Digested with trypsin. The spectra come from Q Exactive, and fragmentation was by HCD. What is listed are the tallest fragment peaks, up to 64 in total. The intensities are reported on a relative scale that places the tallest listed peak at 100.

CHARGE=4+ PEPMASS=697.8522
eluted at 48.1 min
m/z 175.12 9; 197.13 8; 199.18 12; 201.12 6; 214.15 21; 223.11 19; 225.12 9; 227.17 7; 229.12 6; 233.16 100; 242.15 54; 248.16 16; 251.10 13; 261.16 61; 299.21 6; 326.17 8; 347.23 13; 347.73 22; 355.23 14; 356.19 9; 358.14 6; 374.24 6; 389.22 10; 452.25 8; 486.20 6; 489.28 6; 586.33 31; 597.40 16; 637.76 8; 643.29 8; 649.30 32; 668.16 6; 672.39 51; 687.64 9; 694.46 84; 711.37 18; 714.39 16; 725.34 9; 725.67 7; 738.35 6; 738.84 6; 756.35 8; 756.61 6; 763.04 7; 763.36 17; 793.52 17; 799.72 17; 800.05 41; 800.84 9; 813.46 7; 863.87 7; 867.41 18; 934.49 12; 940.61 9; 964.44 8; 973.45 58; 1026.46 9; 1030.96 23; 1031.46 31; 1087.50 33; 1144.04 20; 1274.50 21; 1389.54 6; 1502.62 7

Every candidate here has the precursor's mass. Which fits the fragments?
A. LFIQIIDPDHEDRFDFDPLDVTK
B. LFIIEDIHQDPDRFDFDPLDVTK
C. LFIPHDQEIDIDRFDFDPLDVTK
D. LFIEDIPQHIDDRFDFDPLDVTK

Result: A, LFIQIIDPDHEDRFDFDPLDVTK. The b and y ion matches total 15 for A, 6 for B, 6 for C and 6 for D.

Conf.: 0.99
Annotated peaks: a(2) = 233.16, b(2) = 261.16, y(16)²⁺ = 973.45, internal IQ = 242.15, y(6) = 672.39, y(18)²⁺ = 1087.50, y(16)³⁺ = 649.30, y(17)²⁺ M+1 = 1031.46, y(17)²⁺ = 1030.96, internal IQ-CO = 214.15, y(19)²⁺ = 1144.04, y(14)²⁺ = 867.41, y(19)³⁺ M+1 = 763.36, y(2) = 248.16, internal IQI = 355.23, y(3) = 347.23, internal II-CO = 199.18, y(8) = 934.49, internal FIQ = 389.22, y(17)³⁺ = 687.64, y(18)³⁺ = 725.34, internal IDP = 326.17, y(16)-H2O²⁺ = 964.44, internal II = 227.17, y(19)³⁺ = 763.04, b(3) = 374.24, internal ID = 229.12, internal VT = 201.12